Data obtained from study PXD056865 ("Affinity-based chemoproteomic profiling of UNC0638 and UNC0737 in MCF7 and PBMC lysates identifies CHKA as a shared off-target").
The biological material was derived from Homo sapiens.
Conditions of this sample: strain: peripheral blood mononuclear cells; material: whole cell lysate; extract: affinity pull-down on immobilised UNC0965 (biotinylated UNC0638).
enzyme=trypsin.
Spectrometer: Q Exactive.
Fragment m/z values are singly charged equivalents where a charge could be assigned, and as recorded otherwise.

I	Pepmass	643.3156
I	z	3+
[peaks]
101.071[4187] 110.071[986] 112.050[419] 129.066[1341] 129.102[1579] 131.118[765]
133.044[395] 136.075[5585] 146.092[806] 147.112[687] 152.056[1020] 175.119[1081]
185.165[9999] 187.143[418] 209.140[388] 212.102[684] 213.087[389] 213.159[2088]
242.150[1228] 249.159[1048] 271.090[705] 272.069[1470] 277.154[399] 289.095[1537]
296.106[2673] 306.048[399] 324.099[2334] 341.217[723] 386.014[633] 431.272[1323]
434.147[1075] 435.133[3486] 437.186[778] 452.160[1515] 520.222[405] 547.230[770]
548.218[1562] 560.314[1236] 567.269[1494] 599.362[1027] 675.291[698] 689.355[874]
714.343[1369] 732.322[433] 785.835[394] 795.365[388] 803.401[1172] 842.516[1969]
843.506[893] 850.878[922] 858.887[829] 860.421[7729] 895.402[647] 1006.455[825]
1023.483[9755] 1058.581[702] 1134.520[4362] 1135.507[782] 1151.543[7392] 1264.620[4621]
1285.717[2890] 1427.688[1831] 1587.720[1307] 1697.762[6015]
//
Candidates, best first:
* VIQC[Carbamidomethyl]YIQYGNEEQRK: confident, 99%
PTMs: carbamidomethylation on C4 | Elemental formula: C83H130N24O27S | Monoisotopic mass: 1926.9258 Da | Precursor error: -0.4 ppm | Intensity explained: 74% | Source protein: Pumilio homolog 3 (PUM3, Q15397) | Protein positions: 182-196 | Species: Homo sapiens
Marked peaks:
| m/z | ion |
|---|---|
| 101.071 | Q immonium |
| 129.102 | y1-H2O |
| 133.044 | C(cam) immonium |
| 136.075 | Y immonium |
| 147.112 | y1 |
| 185.165 | a2 |
| 213.159 | b2 |
| 242.150 | int IQ |
| 249.159 | int YI-CO |
| 277.154 | int YI |
| 289.095 | int QC[Carbamidomethyl] |
| 296.106 | int C[Carbamidomethyl]Y-CO |
| 324.099 | int C[Carbamidomethyl]Y |
| 341.217 | b3 |
| 431.272 | y3 |
| 437.186 | int C[Carbamidomethyl]YI |
| 452.160 | int QC[Carbamidomethyl]Y |
| 560.314 | y4 |
| 567.269 | y9-H2O^2 |
| 689.355 | y5 |
| 714.343 | y11^2 |
| 803.401 | y6 |
| 860.421 | y7 |
| 1006.455 | y8-NH3 |
| 1023.483 | y8 |
| 1134.520 | y9-NH3 |
| 1151.543 | y9 |
| 1264.620 | y10 |
| 1427.688 | y11 |
| 1587.720 | y12 |
| 1697.762 | y13-H2O |